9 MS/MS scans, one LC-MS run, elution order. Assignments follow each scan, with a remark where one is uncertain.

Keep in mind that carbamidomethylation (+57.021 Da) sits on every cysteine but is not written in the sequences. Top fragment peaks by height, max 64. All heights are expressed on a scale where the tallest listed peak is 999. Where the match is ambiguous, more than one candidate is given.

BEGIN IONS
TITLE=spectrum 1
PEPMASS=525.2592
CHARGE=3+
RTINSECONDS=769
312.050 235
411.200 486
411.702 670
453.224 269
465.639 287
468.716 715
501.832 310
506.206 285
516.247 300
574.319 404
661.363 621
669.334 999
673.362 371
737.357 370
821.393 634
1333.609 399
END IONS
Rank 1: no peptide assigned
Observed mass: 1572.756 Da

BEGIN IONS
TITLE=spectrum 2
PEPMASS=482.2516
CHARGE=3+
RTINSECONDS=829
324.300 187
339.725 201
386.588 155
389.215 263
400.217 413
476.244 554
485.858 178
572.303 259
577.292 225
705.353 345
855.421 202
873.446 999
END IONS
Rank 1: ATGDKVPAGATSVDR
Probability: 90%
Other possibilities: -
Theoretical neutral mass: 1443.7318 Da
Error: +0.8 ppm
Bond coverage: 5 of 14
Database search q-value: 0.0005
Source protein: Zinc/cadmium/lead-transporting P-type ATPase (zntA, P37617)
Organism: Escherichia coli
Observed mass: 1443.733 Da
Explained peaks: 389.215 [y3] | 476.244 [y4] | 577.292 [y5] | 705.353 [y7] | 873.446 [y9] | 572.303 [b6] | 855.421 [y9-18] | 400.217 [int GDKV]

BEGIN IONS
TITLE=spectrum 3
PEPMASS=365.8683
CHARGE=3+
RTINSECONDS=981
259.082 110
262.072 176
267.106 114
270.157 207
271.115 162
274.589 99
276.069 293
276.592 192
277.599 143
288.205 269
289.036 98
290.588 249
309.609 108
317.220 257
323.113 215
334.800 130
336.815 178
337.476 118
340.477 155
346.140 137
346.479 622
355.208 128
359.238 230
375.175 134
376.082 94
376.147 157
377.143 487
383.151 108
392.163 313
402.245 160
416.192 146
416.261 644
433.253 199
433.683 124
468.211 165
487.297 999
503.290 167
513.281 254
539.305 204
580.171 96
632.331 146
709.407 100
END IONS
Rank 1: TEGVGLHGVAR
Probability: 90%
Other possibilities: -
Theoretical neutral mass: 1094.5833 Da
Error: -0.2 ppm
Bond coverage: 4 of 10
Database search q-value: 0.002
Source protein: Uncharacterized protein YegR (yegR, P76406)
Organism: Escherichia coli
Observed mass: 1094.583 Da
Explained peaks: 402.245 [y4] | 539.305 [y5] | 270.157 [y5^2] | 709.407 [y7] | 355.208 [y7^2] | 433.253 [y9^2]

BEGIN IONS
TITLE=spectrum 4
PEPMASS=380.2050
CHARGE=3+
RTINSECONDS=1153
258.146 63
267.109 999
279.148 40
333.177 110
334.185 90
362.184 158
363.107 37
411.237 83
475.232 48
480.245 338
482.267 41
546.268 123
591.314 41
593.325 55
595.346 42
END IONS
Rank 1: AKGAM(ox)ALFGEK
Probability: 90%
Other possibilities: -
Theoretical neutral mass: 1137.5852 Da
Error: +7.0 ppm
Bond coverage: 4 of 10
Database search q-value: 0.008
Source protein: Alanine--tRNA ligase (alaS, Q8X3W8)
Organism: Escherichia coli
Observed mass: 1137.593 Da
Explained peaks: 333.177 [y3] | 480.245 [y4] | 593.325 [y5] | 475.232 [b5] | 546.268 [b6] | 258.146 [y2-18] | 411.237 [b5-64] | 482.267 [b6-64]

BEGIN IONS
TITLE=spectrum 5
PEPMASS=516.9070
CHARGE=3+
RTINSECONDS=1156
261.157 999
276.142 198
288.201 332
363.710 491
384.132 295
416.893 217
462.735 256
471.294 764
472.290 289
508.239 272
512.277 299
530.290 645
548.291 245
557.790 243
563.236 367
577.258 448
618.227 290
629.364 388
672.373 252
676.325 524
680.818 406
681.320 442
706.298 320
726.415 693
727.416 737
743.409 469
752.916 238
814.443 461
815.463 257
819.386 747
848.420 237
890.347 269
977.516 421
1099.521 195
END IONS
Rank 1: STMDHYAASNPLNK
Probability: 99%
Other possibilities: -
Theoretical neutral mass: 1547.7038 Da
Error: -3.0 ppm
Bond coverage: 8 of 13
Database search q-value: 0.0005
Source protein: Cytochrome bd-I ubiquinol oxidase subunit 2 (cydB, P0ABK4)
Organism: Escherichia coli
Observed mass: 1547.699 Da
Explained peaks: 261.157 [y2] | 471.294 [y4] | 672.373 [y6] | 743.409 [y7] | 814.443 [y8] | 977.516 [y9] | 557.790 [y10^2] | 680.818 [y12^2] | 384.132 [int MDH] | 681.320 [y12^2 isotope]

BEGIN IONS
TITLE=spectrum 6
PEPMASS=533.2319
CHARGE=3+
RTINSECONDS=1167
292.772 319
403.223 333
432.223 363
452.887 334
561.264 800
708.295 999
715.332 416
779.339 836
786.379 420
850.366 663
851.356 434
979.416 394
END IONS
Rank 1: VDEAGFEAAM(ox)EEQR
Probability: 90%
Other possibilities: -
Theoretical neutral mass: 1596.6726 Da
Error: +0.8 ppm
Bond coverage: 6 of 13
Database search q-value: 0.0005
Source protein: Alanine--tRNA ligase (alaS, Q8X3W8)
Organism: Escherichia coli
Observed mass: 1596.674 Da
Explained peaks: 432.223 [y3] | 561.264 [y4] | 708.295 [y5] | 779.339 [y6] | 850.366 [y7] | 979.416 [y8] | 786.379 [y7-64]

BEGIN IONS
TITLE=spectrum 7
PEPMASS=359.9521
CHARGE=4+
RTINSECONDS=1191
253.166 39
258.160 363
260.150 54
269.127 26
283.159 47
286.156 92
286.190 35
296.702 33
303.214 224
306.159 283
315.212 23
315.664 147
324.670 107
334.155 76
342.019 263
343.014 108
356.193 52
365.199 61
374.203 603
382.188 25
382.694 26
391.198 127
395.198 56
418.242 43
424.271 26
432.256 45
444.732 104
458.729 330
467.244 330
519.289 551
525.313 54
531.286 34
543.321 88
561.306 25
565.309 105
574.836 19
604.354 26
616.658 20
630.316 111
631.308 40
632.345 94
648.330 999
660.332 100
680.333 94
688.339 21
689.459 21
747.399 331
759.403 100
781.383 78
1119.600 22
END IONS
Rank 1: IRATTITDFDRK
Probability: 90%
Other possibilities: -
Theoretical neutral mass: 1435.7783 Da
Error: +0.7 ppm
Bond coverage: 6 of 11
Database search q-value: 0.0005
Source protein: Mechanosensitive channel MscK (mscK, P77338)
Organism: Escherichia coli
Observed mass: 1435.779 Da
Explained peaks: 303.214 [y2] | 418.242 [y3] | 565.309 [y4] | 283.159 [y4^2] | 680.333 [y5] | 781.383 [y6] | 391.198 [y6^2] | 543.321 [b5] | 286.190 [y2-17] | 382.188 [y6-18^2] | 253.166 [b2-17] | 424.271 [b4-18] | 525.313 [b5-18]
Another precursor seems to contribute: FWVESEKR (3+), giving 334.155 [b2] | 432.256 [y3] | 519.289 [y4] | 648.330 [y5] | 747.399 [y6]

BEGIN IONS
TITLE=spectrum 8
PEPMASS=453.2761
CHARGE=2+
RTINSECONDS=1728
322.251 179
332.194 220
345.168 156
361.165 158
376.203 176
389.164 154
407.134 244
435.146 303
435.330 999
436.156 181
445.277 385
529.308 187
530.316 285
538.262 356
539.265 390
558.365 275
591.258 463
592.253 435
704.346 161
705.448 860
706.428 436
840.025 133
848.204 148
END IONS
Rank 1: TVFLIGGAK
Probability: 85%
Other possibilities: something unlisted (15%)
Theoretical neutral mass: 904.5382 Da
Error: -0.6 ppm
Bond coverage: 3 of 8
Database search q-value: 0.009
Source protein: Tol-Pal system protein TolR (tolR, P0ABV8)
Organism: Escherichia coli
Observed mass: 904.538 Da
Explained peaks: 332.194 [y4] | 445.277 [y5] | 558.365 [y6]

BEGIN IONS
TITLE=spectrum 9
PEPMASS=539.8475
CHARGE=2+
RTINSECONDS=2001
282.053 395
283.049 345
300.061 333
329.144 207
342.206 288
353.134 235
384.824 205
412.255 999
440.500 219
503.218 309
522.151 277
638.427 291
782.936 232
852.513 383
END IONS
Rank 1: ILDVLIPPAK
Probability: 90%
Other possibilities: -
Theoretical neutral mass: 1077.6798 Da
Error: +0.6 ppm
Bond coverage: 4 of 9
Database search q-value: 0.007
Source protein: ATP-dependent protease ATPase subunit HslU (hslU, P0A6H6)
Organism: Escherichia coli
Observed mass: 1077.680 Da
Explained peaks: 412.255 [y4] | 638.427 [y6] | 852.513 [y8] | 342.206 [b3]

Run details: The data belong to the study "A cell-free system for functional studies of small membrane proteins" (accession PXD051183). Organism: Escherichia coli. Small bacterial membrane proteins (MgrB, SafA, AcrZ) were made in a cell-free transcription-translation system with lipid sponge droplets, and their function was tested. The FLAG-tagged proteins were used as bait in in vitro co-immunoprecipitations with detergent-solubilized E. coli membranes from the matching knockout strains, or with purified PhoQ, and the bound proteins were identified by shotgun proteomics. Recorded for this sample: extract: anti-FLAG magnetic bead pull-down. Protein cleavage by trypsin. Instrument: Orbitrap Exploris 480.